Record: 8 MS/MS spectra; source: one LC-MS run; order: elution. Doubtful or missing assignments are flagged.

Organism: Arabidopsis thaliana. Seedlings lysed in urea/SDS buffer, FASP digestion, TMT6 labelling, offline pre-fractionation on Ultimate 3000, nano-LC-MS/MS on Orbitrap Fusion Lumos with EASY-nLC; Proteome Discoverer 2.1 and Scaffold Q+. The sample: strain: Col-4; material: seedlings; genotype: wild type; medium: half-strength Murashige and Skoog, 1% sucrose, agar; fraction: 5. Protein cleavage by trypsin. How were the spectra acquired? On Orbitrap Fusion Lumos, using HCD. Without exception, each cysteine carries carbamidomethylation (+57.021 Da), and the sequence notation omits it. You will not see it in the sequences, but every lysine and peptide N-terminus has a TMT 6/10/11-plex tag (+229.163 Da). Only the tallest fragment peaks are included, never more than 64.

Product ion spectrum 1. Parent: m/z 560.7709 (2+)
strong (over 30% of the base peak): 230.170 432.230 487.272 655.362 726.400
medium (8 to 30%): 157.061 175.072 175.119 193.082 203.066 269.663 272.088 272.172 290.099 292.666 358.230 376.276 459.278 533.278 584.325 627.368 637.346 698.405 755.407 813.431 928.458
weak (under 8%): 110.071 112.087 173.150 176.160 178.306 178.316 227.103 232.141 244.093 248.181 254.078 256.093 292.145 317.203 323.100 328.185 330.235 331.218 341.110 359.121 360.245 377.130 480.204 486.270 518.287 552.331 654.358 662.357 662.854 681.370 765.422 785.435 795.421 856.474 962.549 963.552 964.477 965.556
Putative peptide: QEPAASDSS
Confidence: highly likely
Share of listed intensity explained: 62% | Order not shown by the fragments: none
Annotation: b2+ = 487.272; b4+ = 655.362; b5+ = 726.400; intact tag = 230.170; b7+ = 928.458; y2-H2O+ = 175.072; b1+ = 358.230; a4+ = 627.368; int. SD = 203.066; y2+ = 193.082; a5+ = 698.405; y3-H2O+ = 290.099; b6+ = 813.431; b3+ = 584.325; b4-H2O+ = 637.346; a2+ = 459.278; a1+ = 330.235; a6+ = 785.435; b6-H2O+ = 795.421; int. EP = 227.103; y4-H2O+ = 377.130

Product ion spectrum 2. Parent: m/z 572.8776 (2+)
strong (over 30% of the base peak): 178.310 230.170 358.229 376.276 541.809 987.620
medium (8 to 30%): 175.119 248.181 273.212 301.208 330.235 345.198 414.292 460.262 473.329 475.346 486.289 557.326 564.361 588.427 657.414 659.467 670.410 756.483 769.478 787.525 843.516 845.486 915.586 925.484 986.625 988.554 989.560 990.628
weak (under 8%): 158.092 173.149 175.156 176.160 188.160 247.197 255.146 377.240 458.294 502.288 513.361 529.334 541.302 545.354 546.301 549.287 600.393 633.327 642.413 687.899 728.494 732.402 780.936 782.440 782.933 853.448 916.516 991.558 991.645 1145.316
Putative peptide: AGQALVK
Confidence: less likely
Other candidates: AGQAVLK (less likely)
The order of two neighbouring residues is in doubt.
Annotation, taking the likeliest candidate: intact tag = 230.170; y1+ = 376.276; b2+ = 358.229; b5+ = 670.410; b4+ = 557.326; b6+ = 769.478; b3+ = 486.289; y5+ = 787.525; y2+ = 475.346; y4+ = 659.467; y3+ = 588.427; b1+ = 301.208; parent-NH3++ = 564.361; a1+ = 273.212; y4++ = 330.235; a4+ = 529.334; a3+ = 458.294; a5+ = 642.413
Probable co-eluting peptide: ALVSGVSQR/2 at m/z 573.35, with y1+ = 175.119; b2+ = 414.292; b3+ = 513.361; y5+ = 546.301; b4+ = 600.393; b5+ = 657.414; y7+ = 732.402; b6+ = 756.483; b7+ = 843.516; y8+ = 845.486

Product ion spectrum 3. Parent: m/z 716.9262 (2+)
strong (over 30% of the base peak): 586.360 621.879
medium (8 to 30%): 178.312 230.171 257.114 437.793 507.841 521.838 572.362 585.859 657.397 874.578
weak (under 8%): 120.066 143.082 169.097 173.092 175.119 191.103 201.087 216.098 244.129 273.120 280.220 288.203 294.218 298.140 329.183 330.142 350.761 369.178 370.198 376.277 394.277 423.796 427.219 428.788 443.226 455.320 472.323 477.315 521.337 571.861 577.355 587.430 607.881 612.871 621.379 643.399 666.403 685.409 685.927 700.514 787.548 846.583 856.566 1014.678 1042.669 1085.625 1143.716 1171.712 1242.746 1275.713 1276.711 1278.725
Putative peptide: KLSSPAEAAT
Confidence: almost certain
Share of listed intensity explained: 61% | From protein: F17F8.22 (At1g30910, Q9FYH8) | Order not shown by the fragments: P5-A6
Annotation: b7++ = 586.360; b8++ = 621.879; b6++ = 521.838; b9++ = 657.397; b4+ = 874.578; intact tag = 230.171; b7+ = 1171.712; b6+ = 1042.669; b1+ = 587.430; int. PAE = 298.140; b3+ = 787.548; a4+ = 846.583; y1+ = 120.066; y2+ = 191.103; b2+ = 700.514; y2-H2O+ = 173.092; int. PAEA = 369.178; a6+ = 1014.678; b4-H2O+ = 856.566; b8+ = 1242.746; y3-H2O+ = 244.129; b5-H2O++ = 477.315; a7+ = 1143.716; b8-H2O++ = 612.871; int. AE = 201.087; int. PA = 169.097; int. AA = 143.082; b7-H2O++ = 577.355

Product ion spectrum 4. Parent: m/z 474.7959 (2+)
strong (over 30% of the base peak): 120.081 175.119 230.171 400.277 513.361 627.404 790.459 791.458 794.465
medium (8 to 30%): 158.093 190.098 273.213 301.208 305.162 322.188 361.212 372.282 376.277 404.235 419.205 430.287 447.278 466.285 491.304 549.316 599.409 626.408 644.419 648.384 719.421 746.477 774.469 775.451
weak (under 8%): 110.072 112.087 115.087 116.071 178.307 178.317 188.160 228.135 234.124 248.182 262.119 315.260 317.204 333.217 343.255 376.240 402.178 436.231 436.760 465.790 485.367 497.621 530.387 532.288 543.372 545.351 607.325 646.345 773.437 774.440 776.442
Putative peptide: unknown

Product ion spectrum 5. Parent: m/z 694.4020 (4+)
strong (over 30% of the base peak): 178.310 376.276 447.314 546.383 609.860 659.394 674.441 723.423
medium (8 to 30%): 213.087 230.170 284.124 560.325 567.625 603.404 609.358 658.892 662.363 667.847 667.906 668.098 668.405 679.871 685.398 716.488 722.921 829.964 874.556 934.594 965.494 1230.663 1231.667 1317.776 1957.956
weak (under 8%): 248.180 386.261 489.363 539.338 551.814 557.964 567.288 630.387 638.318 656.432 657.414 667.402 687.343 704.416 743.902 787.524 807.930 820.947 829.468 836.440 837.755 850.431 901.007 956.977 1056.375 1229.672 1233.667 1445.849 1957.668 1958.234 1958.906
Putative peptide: KDTTGSAVVQPDAATSIQVAK
Confidence: almost certain
Share of listed intensity explained: 55% | Order not shown by the fragments: K1-A7, P11-D12, A13-T15
Annotation: b10++ = 723.423; b8++ = 609.860; y2+ = 447.314; b9++ = 659.394; y1+ = 376.276; y4+ = 674.441; y3+ = 546.383; b7++ = 560.325; intact tag = 230.170; int. PDA = 284.124; int. PD = 213.087; b9+ = 1317.776; y6+ = 874.556; b12++ = 829.468; y4-NH3+ = 657.414; y5+ = 787.524; b12-NH3++ = 820.947; b7-NH3++ = 551.814; b10+ = 1445.849; y4-H2O+ = 656.432

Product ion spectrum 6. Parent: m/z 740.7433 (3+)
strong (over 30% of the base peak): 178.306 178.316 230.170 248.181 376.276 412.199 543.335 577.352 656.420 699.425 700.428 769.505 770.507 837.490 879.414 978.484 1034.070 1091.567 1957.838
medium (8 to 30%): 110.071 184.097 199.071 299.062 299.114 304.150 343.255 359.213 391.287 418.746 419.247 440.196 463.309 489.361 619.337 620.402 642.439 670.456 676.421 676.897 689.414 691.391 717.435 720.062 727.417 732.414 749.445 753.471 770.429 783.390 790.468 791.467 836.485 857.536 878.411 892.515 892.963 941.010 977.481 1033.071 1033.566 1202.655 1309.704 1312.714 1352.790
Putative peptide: EAILLSSEEQTNVNSK
Confidence: almost certain
Share of listed intensity explained: 27% | Order not shown by the fragments: A2-I3, S6-T11
Annotation: y1+ = 376.276; intact tag = 230.170; y3+ = 577.352; b4+ = 656.420; b3+ = 543.335; b5+ = 769.505; y2+ = 463.309; b1+ = 359.213; y5+ isotope = 791.467; y4+ = 676.421; y5+ = 790.468

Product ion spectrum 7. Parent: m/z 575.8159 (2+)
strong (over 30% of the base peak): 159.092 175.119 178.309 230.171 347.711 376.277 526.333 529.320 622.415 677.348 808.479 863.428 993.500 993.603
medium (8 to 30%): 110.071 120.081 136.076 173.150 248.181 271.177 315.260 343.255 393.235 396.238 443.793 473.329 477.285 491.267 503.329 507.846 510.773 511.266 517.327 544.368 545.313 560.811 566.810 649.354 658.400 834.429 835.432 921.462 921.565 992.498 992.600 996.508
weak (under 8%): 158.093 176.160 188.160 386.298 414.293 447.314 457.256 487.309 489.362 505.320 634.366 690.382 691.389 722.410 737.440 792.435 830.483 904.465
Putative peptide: SSSWWIR
Confidence: more likely than not
Annotation: intact tag = 230.171; y1+ = 175.119; b4+ = 677.348; b5+ = 863.428; Imm-W = 159.092; b3+ = 491.267; a5+ = 835.432; a4+ = 649.354; y2-NH3+ = 271.177; parent-H2O++ = 566.810; y6+ = 834.429; y1-NH3+ = 158.093; y3-NH3+ = 457.256

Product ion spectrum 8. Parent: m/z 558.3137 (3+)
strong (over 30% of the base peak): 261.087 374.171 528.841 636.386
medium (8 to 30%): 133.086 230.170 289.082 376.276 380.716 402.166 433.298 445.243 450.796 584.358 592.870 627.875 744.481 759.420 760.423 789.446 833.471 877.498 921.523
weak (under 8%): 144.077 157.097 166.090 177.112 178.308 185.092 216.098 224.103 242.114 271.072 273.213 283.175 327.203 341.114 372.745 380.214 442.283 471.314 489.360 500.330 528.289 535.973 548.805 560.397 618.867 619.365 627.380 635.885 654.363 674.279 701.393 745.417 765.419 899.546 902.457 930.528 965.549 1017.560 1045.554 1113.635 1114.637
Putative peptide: unassigned